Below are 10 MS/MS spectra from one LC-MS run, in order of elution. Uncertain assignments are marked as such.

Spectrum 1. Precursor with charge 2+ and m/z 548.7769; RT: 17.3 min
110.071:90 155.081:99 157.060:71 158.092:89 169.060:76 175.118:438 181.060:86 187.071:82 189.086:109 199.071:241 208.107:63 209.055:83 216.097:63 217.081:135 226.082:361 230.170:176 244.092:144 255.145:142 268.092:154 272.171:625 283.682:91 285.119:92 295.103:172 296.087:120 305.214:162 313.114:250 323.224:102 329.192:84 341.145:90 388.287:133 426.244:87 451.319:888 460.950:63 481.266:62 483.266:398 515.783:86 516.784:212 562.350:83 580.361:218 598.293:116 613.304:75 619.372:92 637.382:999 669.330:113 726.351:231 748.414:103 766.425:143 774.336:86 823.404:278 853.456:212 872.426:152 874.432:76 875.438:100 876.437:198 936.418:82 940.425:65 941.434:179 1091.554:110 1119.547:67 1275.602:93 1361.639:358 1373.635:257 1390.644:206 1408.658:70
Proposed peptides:
1) (+42.01)-M(+15.99)EVPVGPGPR: 65%
Peaks accounted for: 158.092 (y1-NH3); 175.118 (y1); 255.145 (y2-NH3); 272.171 (y2); 329.192 (y3); 426.244 (y4); 483.266 (y5)

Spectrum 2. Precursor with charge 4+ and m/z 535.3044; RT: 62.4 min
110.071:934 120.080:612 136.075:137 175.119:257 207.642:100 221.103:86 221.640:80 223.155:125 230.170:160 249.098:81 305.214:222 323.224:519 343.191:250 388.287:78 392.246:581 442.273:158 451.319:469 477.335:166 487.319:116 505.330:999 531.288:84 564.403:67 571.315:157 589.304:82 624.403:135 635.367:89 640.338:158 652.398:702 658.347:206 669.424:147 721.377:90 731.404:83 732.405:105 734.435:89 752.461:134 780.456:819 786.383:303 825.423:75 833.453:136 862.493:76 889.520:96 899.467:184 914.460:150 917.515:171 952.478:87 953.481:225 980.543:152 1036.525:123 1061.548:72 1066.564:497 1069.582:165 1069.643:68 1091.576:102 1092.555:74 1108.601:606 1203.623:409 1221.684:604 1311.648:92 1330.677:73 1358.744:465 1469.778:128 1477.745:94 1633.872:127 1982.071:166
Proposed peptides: unknown

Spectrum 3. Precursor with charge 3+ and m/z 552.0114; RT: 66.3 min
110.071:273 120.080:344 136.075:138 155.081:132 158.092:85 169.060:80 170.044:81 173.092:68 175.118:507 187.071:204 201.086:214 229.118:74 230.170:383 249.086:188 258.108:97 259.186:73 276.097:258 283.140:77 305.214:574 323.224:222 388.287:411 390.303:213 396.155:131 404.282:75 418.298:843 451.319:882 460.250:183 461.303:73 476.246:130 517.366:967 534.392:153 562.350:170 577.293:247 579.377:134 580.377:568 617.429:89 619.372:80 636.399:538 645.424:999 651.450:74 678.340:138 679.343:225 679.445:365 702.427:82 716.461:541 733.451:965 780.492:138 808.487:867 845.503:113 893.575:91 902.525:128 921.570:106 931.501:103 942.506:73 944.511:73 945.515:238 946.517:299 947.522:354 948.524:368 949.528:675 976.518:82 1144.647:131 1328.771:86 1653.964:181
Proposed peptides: none found

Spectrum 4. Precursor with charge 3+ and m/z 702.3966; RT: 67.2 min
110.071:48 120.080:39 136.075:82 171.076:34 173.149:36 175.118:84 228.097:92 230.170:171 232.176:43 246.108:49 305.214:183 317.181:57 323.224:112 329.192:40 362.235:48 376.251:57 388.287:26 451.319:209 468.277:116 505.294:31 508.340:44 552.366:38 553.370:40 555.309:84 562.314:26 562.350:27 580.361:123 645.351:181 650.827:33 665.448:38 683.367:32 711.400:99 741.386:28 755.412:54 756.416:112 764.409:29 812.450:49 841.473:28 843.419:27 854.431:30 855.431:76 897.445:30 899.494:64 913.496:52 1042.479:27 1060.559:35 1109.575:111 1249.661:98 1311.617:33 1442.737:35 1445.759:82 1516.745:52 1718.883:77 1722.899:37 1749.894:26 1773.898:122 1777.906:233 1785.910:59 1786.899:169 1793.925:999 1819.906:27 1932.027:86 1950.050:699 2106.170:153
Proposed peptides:
1) (+304.21)-AEGTTYRDELLTK(+304.21): 90%
Elemental formula: C80[13C]14H155N19[15N]4O30 | Calculated mass: 2104.1661 Da
Peaks accounted for: 136.075 (imm(Y)); 305.214 (intact tag); 376.251 (b1); 451.319 (y1); 505.294 (b2); 552.366 (y2); 562.314 (b3); 645.351 (b4-H2O); 665.448 (y3); 764.409 (b5)

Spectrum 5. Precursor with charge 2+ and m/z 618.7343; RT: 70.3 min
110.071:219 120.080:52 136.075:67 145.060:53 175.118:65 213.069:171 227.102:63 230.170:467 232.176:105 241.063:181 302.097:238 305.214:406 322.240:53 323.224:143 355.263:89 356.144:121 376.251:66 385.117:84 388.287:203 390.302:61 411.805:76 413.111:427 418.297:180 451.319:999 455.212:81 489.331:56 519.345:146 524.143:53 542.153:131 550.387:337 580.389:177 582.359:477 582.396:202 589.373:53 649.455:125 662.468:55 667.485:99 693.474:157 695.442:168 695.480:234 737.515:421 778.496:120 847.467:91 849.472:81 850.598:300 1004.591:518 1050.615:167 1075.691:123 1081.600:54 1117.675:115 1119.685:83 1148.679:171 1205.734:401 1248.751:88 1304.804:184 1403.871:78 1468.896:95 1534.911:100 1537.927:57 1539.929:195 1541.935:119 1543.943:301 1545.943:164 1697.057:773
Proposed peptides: not identified
Several fragments fit a peptide of similar m/z: (+304.21)-K(+304.21)LPEEVVK(+304.21), 3+, precursor 618.73. Ions: 451.319 (y1); 550.387 (y2); 649.455 (y3); 778.496 (y4); 850.598 (b2); 1004.591 (y6); 1117.675 (y7); 1205.734 (b5); 1304.804 (b6); 1403.871 (b7)

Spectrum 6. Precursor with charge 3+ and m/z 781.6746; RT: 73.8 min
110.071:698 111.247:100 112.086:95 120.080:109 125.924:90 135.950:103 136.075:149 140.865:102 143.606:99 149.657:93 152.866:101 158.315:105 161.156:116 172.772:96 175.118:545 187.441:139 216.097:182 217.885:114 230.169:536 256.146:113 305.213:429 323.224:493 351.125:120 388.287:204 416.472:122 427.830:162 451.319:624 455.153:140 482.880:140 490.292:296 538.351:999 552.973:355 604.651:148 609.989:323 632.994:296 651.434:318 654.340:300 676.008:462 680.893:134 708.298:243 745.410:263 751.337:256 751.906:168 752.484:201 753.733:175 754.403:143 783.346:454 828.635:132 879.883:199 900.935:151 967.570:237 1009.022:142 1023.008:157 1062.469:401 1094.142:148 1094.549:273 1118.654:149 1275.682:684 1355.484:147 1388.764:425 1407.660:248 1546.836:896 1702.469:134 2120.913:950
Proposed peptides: unknown

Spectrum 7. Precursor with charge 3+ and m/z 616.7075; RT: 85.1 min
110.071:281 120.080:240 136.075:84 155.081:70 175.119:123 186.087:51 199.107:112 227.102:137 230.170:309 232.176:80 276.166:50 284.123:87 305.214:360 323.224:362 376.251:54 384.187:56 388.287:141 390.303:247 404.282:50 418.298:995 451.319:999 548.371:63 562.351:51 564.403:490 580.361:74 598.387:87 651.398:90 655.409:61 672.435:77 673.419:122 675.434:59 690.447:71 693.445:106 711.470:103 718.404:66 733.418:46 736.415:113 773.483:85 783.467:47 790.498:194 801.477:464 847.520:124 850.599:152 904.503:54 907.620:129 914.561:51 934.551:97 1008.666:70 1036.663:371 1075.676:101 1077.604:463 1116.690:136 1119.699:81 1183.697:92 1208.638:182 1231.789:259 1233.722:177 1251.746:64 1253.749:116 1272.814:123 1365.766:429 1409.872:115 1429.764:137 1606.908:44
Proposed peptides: unidentified

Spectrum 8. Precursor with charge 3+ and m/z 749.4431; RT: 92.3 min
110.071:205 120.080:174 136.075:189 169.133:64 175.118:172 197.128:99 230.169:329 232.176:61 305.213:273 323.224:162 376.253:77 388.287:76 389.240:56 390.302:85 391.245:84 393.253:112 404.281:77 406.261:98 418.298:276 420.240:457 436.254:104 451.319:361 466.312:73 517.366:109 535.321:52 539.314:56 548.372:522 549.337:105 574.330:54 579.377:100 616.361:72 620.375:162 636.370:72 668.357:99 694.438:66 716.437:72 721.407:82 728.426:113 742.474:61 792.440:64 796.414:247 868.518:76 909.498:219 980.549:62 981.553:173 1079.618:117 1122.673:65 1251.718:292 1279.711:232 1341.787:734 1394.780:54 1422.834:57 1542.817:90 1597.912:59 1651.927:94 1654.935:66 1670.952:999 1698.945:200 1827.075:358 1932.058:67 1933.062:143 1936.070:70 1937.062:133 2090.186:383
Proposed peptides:
1) (+304.21)-DPVLRPGVLGNFEPK(+304.21): 65%
2) (+304.21)-YAEQLPVAQIIHQK(+304.21): 10%
Peaks accounted for (best match): 120.080 (imm(F)); 305.213 (intact tag); 420.240 (b1); 451.319 (y1); 466.312 (internal PVLR); 548.372 (y2); 616.361 (b3); 868.518 (b5-NH3); 1422.834 (b11); 1670.952 (a13); 1698.945 (b13); 1827.075 (y14)

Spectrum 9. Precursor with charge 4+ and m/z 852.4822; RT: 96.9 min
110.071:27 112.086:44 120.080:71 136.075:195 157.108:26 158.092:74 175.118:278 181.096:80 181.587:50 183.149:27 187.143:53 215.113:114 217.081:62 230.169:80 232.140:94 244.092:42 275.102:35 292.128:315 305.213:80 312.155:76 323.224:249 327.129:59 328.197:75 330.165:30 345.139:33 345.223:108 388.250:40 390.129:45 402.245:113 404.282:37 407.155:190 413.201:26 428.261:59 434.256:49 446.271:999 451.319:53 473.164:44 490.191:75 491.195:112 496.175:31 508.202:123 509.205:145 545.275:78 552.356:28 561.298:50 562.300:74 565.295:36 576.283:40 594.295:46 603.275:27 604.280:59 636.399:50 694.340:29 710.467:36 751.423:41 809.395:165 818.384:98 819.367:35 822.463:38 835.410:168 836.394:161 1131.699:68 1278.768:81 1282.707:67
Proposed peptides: no peptide assigned

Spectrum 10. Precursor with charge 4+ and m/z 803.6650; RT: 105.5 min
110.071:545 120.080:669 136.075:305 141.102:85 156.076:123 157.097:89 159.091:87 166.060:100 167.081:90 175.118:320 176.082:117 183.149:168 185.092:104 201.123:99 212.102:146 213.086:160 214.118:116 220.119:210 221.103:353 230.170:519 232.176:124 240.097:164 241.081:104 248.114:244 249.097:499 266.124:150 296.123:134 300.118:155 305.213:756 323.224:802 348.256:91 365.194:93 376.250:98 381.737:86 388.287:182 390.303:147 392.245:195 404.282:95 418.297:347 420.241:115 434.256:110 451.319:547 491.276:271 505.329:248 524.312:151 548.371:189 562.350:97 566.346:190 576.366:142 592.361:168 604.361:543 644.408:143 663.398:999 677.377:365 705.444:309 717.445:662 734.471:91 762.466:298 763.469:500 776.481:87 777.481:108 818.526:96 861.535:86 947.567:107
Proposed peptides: no reliable match

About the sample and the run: Organism of origin: Mus musculus. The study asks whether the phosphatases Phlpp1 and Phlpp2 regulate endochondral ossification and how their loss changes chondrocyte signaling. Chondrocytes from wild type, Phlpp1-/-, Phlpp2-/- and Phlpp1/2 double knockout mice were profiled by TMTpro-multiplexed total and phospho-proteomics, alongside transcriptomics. Experimental condition: material: chondrocytes; extract: total protein (unenriched); fraction: 11. The peptides result from digestion with trypsin. For these measurements the instrument was Orbitrap Fusion Lumos.